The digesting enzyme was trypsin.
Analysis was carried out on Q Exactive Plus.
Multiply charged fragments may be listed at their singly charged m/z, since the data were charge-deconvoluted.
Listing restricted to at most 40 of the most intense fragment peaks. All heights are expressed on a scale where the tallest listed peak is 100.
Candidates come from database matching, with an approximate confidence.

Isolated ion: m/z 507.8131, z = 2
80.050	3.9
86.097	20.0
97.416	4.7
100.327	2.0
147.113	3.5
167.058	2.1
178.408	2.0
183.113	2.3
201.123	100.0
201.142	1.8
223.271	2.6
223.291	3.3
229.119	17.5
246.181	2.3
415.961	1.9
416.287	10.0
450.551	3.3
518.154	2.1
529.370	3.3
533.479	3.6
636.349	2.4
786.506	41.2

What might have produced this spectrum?
DLGSLLGIVK, probability 99%

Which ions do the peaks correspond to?
86.097 is immonium L/I | 147.113 is y1 | 201.123 is a2 | 229.119 is b2 | 246.181 is y2 | 416.287 is y4 | 529.370 is y5 | 786.506 is y8